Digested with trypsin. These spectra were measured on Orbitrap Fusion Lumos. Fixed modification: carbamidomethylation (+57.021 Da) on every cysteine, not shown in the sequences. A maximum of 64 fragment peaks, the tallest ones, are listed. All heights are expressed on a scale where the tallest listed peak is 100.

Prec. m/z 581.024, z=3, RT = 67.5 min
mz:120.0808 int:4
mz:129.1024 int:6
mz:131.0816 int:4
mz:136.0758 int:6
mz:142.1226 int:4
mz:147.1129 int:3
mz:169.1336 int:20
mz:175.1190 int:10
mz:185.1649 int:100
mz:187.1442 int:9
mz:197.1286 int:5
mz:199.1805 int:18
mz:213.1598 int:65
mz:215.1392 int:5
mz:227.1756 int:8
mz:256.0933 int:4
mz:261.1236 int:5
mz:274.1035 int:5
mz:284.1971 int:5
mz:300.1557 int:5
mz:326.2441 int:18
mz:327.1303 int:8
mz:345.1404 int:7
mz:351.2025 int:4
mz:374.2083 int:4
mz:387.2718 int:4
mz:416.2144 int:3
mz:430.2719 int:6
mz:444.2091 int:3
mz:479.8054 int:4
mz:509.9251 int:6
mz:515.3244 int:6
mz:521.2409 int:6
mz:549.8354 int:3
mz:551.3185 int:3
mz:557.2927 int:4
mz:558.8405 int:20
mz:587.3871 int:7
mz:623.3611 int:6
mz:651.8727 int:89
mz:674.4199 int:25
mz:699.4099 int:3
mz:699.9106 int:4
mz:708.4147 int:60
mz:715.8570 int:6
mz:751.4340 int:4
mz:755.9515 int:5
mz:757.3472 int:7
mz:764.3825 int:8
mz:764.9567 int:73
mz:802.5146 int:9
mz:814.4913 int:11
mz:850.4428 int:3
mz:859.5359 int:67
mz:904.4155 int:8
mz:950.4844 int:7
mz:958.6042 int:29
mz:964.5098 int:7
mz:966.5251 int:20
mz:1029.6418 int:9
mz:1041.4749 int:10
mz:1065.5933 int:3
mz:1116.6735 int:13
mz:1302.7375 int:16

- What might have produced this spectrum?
  LVLLGESAVGKSSLVLR
Probability: 99%
Alternatives: none close

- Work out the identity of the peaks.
  y_1	175.1190
a_2	185.1649
internal LL-28	199.1805
b_2	213.1598
internal LL	227.1756
internal GES-18	256.0933
internal GES	274.1035
internal LLG	284.1971
internal LGE	300.1557
b_3	326.2441
internal GESA	345.1404
y_3	387.2718
y_8^2	430.2719
y_9^2	479.8054
y_10^2	515.3244
y_11-18^2	549.8354
y_11^2	558.8405
y_5	587.3871
y_12^2	623.3611
y_13^2	651.8727
y_6	674.4199
y_14-18^2	699.4099
y_14-18^2+i	699.9106
y_14^2	708.4147
y_15-18^2	755.9515
y_15^2	764.9567
y_7	802.5146
y_16^2	814.4913
y_8	859.5359
y_9	958.6042
y_10	1029.6418
y_11	1116.6735
y_13	1302.7375

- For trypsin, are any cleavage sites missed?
  The count is 1, after K11.

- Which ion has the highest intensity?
  The ion a_2 accounts for m/z 185.1649: the first 2 residues (LV), charge 1+, minus CO.